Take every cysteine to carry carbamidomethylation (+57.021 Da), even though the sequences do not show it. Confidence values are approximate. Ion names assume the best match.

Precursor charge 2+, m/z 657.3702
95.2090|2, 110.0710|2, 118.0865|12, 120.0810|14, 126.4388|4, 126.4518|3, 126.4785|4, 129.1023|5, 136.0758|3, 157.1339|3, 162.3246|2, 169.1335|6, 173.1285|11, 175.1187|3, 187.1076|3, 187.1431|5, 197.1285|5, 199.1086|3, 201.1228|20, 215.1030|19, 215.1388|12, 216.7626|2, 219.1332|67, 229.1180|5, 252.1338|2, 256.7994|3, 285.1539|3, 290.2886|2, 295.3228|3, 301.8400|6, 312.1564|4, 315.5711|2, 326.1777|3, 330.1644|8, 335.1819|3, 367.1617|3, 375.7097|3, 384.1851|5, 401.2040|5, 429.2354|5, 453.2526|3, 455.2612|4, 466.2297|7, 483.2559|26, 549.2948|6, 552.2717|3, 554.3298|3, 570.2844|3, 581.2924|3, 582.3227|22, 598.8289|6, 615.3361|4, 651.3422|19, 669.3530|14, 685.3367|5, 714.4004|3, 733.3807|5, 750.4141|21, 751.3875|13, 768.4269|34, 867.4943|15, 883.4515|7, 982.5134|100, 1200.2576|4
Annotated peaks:
118.09	y1
219.13	y2
197.13	b2
483.26	b5
582.32	b6
669.35	b7
768.43	b8
867.49	b9
982.51	b10
201.12	y2-H2O
429.24	y4-H2O
714.40	y7-H2O
466.23	b5-NH3
651.34	b7-H2O
750.41	b8-H2O
751.39	b8-NH3
169.13	a2
455.26	a5
554.33	a6
187.11	internal-VS
187.14	internal-LT-CO
199.11	internal-PT
215.10	internal-VD
215.14	internal-LT
229.12	internal-DL
285.15	internal-ANV
312.16	internal-DLT-H2O
330.16	internal-DLT
384.19	internal-PTAN
401.20	internal-SVVD
570.28	internal-PTANVS
Candidate peptides:
#1 VPTANVSVVDLTV (98%)
Formula: C58H100N14O20 | Precursor mass error: +1.5 ppm | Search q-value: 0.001 | Measured neutral mass: 1312.726 Da | Cleavage: one end was not made by the enzyme | Residues the ladder does not order: V1-P2, T3-N5

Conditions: The sample was prepared from Sordaria macrospora. Recorded for this sample: strain: R19027 (wild type); genotype: wild type; genome: PRJNA391581; material: mycelium; time: 7 days; medium: BMM liquid medium; method: trypsin digestion, pH 8. Proteins were digested with trypsin.